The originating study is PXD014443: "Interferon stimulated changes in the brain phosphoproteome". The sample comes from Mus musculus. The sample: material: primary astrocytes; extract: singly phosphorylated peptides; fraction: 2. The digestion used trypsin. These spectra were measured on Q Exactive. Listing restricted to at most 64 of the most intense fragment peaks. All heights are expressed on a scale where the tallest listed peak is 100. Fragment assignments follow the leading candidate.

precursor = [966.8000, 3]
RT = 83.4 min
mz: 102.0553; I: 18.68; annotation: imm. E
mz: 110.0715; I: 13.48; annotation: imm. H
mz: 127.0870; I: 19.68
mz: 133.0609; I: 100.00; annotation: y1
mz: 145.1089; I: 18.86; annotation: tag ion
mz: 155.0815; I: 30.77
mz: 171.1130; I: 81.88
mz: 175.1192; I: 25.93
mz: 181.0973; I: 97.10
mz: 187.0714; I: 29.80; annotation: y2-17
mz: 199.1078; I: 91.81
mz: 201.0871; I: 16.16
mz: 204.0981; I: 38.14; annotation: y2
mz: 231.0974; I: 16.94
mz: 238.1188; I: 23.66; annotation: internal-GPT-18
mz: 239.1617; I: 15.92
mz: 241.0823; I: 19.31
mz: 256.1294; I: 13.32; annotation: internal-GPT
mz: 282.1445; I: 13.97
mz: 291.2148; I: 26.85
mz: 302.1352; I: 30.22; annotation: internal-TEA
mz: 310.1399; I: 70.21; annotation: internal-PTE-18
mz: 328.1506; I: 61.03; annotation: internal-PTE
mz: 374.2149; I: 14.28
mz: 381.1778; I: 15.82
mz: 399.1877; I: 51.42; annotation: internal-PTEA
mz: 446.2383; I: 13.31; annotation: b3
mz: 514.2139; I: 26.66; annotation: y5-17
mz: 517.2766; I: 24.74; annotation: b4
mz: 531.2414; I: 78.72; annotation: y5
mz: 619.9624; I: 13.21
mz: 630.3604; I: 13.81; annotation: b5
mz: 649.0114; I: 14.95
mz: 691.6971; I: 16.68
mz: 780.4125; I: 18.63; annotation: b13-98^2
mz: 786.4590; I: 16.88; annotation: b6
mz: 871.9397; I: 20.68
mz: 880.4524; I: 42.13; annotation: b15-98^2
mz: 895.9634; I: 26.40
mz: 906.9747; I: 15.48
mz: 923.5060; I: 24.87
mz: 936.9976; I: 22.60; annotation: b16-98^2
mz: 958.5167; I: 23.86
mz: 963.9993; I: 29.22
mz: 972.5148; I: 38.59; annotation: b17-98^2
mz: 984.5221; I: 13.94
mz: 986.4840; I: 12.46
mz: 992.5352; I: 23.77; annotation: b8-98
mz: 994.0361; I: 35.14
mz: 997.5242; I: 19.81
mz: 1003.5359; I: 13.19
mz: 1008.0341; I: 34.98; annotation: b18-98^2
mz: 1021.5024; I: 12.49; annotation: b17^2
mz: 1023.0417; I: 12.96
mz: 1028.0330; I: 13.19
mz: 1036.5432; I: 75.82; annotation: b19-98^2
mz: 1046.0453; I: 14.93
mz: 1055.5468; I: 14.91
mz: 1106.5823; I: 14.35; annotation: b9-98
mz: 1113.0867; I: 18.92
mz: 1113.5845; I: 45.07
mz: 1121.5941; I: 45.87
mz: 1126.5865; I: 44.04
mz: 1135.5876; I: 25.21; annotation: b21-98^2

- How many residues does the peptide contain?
  It contains 26 residues.

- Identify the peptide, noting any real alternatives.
    [iTRAQ4plex]-DSVALRHS[Phospho]NPRAEAELAAGPTPTEAN - near certain